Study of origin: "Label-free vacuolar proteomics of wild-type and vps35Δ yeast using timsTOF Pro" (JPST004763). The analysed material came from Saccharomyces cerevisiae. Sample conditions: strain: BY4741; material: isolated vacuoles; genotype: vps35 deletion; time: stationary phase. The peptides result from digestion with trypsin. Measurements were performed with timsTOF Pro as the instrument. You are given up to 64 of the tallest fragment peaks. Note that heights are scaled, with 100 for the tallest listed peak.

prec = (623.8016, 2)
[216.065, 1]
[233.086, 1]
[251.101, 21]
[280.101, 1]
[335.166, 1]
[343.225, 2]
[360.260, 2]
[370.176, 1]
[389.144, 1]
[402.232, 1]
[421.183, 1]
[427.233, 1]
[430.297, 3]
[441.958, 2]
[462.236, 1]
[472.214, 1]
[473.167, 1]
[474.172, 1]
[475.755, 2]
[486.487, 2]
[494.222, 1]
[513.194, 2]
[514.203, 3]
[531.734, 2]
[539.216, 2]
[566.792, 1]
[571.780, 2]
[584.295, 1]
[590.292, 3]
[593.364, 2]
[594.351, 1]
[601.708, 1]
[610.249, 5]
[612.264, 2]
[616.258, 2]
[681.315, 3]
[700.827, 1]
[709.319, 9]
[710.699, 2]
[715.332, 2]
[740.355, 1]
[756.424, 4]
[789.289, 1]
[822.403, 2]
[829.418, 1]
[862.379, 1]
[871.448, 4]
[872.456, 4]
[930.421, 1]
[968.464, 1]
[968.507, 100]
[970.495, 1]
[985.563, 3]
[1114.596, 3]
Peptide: DYPDYYAVIK
Estimated confidence: secure
Alternatives: -
Mods: none
Chemical formula: C60H83N11O18
Precursor mass error: -2.5 ppm
Intensity explained: 69%
Source protein: Chromatin structure-remodeling complex subunit RSC2 (RSC2, Q06488)
Protein positions: 51-60
Measured neutral mass: 1245.589 Da
Assigned peaks:
968.507: y_8
251.101: a_2
709.319: int. PDYYAV
610.249: int. PDYYA
756.424: y_6
871.448: y_7
430.297: y_4
513.194: int. DYYA
475.755: y_8-H2O(2+)
593.364: y_5
427.233: y_7-H2O(2+)
473.167: b_4-H2O